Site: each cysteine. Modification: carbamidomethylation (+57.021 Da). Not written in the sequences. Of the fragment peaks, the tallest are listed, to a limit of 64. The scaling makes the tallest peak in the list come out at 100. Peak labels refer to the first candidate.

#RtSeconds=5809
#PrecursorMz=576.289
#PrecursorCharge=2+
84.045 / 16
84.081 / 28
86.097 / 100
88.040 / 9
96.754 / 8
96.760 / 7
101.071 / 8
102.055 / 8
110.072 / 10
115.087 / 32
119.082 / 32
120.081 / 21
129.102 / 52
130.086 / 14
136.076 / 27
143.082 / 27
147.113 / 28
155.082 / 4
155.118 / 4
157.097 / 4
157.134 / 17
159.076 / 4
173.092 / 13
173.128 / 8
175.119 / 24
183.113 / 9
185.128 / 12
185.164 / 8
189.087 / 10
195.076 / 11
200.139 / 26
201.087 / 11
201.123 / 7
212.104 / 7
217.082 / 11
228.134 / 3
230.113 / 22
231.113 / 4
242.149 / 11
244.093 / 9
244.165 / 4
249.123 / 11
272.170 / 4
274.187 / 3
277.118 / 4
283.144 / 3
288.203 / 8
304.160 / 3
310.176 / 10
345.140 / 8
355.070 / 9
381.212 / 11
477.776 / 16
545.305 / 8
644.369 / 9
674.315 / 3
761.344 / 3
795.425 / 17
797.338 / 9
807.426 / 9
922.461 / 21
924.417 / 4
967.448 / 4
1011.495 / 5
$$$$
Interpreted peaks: y1 175.119, y2 288.203, y4 545.305, y5 644.369, y7 922.461, b2 230.113, b3 345.140, b2-H2O 212.104, E-H2O immonium 84.045, L/I immonium 86.097, D immonium 88.040, Q immonium 101.071, E immonium 102.055, Y immonium 136.076
Proposed sequence: TQDYVQEIR [0.99]
Modified residues: none
Chemical formula: C49H78N14O18
Monoisotopic mass: 1150.5619 Da
Explained intensity: 32%
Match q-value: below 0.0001
Precursor neutral mass: 1150.563 Da

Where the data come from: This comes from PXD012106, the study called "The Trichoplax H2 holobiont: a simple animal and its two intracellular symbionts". Biological source: Trichoplax sp. H2. Conditions of this sample: material: whole animals. Proteolysis was carried out with trypsin. Instrument and fragmentation method: Q Exactive, HCD.